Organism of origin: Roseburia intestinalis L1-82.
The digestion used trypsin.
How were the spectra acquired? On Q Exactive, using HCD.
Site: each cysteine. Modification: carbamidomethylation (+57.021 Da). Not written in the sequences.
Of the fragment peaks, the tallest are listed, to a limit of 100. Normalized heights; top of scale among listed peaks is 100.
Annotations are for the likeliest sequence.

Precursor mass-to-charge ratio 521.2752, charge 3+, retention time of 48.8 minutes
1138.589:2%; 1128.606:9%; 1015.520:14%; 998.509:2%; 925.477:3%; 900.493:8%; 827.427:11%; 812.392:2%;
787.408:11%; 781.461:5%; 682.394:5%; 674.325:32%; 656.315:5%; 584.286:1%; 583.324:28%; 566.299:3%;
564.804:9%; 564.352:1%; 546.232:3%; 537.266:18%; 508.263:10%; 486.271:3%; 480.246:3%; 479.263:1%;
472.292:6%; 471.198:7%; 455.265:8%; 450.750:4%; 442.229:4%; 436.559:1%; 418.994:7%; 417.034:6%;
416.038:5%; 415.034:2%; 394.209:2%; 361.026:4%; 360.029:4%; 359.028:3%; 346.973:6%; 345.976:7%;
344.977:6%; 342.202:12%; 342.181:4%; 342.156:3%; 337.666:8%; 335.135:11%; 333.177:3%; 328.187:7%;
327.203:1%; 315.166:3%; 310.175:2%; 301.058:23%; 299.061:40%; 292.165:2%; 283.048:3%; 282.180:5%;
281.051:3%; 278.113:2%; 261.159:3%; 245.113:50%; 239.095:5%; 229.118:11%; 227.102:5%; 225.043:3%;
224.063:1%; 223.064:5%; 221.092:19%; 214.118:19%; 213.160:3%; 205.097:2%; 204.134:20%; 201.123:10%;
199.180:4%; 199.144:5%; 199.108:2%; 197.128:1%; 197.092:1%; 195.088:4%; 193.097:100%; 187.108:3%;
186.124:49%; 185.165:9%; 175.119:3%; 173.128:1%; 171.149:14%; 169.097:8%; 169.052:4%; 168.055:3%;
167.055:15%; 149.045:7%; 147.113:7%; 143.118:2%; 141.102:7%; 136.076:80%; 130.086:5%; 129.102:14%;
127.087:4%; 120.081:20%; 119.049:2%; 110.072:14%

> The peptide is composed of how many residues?
It has 14 residues.

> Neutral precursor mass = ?
That works out to 1560.804 Da: (m/z − 1.00728) × 3.

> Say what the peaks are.
147.113	y1+ +K
204.134	y2+ +G
333.177	y3+ +E
480.246	y4+ +F
537.266	y5+ +G
674.325	y6+ +H
337.666	y6++
787.408	y7+ +I
394.209	y7++
900.493	y8+ +L
450.750	y8++
1015.520	y9+ +D
508.263	y9++
1128.606	y10+ +I
564.804	y10++
221.092	b2+ +GY
335.135	b3+ +N
129.102	y1-H2O+
130.086	y1-NH3+
186.124	y2-H2O+
187.108	y2-NH3+
315.166	y3-H2O+
656.315	y6-H2O+
193.097	a2+
185.165	internal-VI-CO
195.088	internal-HG
201.123	internal-ID-CO
205.097	internal-GF
213.160	internal-VI
214.118	internal-NV
229.118	internal-ID
278.113	internal-YN
327.203	internal-NVI
328.187	internal-VID
342.156	internal-HGF
342.202	internal-IDL
442.229	internal-NVID
471.198	internal-HGFE
479.263	internal-DLIH
110.072	immonium H
120.081	immonium F
136.076	immonium Y

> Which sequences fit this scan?
GYNVIDLIHGFEGK
Confidence: 99%
Alternatives: -

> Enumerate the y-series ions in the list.
y1, y2, y3, y4, y5, y6, y7, y8, y9 and y10.